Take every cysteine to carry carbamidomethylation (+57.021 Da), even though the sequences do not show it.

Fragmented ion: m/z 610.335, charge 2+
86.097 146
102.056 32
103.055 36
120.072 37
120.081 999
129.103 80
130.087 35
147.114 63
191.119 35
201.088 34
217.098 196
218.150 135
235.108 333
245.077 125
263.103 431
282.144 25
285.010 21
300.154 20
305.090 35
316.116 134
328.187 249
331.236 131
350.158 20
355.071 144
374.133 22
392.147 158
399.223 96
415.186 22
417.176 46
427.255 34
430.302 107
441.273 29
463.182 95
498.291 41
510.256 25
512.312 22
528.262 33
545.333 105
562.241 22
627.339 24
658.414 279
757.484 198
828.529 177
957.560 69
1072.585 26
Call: FDEAVLDVIAK
Probability: 0.99
Molecular formula: C56H90N12O18
Intensity explained: 86%
Bonds covered: 10 of 10
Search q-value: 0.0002
Protein match: Isocitrate lyase (SMACR_04370, A0A8S8ZJP5)
Location: 317-327
Organism: Sordaria macrospora
Observed mass: 1218.655 Da
Order not shown by the fragments: none
Fragment assignments: y1 at 147.114, y2 at 218.150, y3 at 331.236, y4 at 430.302, y5 at 545.333, y6 at 658.414, y7 at 757.484, y8 at 828.529, y9 at 957.560, y10 at 1072.585, b2 at 263.103, b3 at 392.147, b4 at 463.182, b5 at 562.241, y1-H2O at 129.103, y1-NH3 at 130.087, b3-H2O at 374.133, a2 at 235.108, internal EA at 201.088, internal DE at 245.077, internal EAV-H2O at 282.144, internal EAV at 300.154, internal DEA at 316.116, internal VLD at 328.187, internal AVLD at 399.223, internal DEAV at 415.186, internal VLDV at 427.255, internal LDVI at 441.273, imm. L/I at 86.097, imm. E at 102.056, imm. F at 120.081

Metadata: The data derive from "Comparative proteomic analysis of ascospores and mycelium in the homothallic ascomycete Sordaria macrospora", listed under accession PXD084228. The sample was taken from Sordaria macrospora. The digesting enzyme was trypsin. The peptide ions were fragmented by HCD; the mass spectrometer was Q Exactive HF.